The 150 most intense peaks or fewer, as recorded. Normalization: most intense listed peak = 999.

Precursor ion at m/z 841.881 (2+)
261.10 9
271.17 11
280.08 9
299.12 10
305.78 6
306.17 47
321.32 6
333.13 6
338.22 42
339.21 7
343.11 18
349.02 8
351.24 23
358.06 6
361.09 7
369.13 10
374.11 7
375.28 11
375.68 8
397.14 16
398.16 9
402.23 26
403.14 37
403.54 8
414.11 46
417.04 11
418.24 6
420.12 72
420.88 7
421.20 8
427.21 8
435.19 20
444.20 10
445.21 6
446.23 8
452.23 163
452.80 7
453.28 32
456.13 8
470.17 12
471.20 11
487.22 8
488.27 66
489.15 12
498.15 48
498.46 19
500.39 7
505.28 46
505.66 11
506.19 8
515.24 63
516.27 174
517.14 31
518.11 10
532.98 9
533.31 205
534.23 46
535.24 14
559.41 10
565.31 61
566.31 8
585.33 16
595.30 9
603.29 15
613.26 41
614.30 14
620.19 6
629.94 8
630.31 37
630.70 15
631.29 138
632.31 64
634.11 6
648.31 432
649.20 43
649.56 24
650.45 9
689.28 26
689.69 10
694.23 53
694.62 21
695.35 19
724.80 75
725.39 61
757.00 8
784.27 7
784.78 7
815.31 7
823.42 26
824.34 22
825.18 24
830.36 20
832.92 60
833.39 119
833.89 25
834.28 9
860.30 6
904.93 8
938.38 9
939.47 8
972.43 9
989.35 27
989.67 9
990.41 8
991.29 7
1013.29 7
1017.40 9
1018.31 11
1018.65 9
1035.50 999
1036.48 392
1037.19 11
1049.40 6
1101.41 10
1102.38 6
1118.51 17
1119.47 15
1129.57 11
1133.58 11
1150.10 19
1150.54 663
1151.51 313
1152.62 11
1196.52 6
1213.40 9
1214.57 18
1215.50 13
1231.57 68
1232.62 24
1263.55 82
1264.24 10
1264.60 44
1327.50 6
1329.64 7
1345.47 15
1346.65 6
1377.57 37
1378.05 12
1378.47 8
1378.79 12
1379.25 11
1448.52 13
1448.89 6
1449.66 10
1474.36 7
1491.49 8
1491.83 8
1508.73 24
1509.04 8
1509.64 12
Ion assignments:
y2 +YR	338.22
y3 +N	452.23
y4 +I	565.31
y5 +E	694.23
y6 +E	823.42
y8 +PD	1035.50
y9 +D	1150.54
y10 +L	1263.55
y11 +N	1377.57
y11²⁺	689.28
y12²⁺ +A	724.80
b3 +SFA	306.17
b4 +N	420.12
b5 +L	533.31
b6 +D	648.31
b9 +PDE	989.35
b11 +EI	1231.57
b13 +NY	1508.73
b4-H2O	402.23
b4-NH3	403.14
b5-H2O	515.24
b5-NH3	516.27
b6-H2O	630.31
b6-NH3	631.29
a5	505.28
parent-H2O²⁺	832.92
b5-NH3 13C	517.14
b5 13C	534.23
y4 13C	566.31
b6 13C	649.20
y8 13C	1036.48
y9 13C	1151.51
b11 13C	1232.62
Likeliest peptide: SFANLDPDEEINYR [almost certain, 99%]
Mods: none; Intensity explained: 73%; Protein's organism: Prymnesium parvum; Measured neutral mass: 1681.747 Da

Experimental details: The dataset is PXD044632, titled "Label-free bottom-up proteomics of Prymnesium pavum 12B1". The sample was prepared from Prymnesium parvum. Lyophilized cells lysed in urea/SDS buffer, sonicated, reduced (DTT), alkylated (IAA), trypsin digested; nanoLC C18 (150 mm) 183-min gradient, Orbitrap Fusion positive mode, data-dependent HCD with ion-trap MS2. Sample conditions: strain: 12B1; material: lyophilized cell pellet; extract: tryptic peptides (urea/SDS lysate). Protease: trypsin. Fragmentation by CID; spectra measured on Orbitrap Fusion. MS2 resolution: low (0.5 m/z tolerance).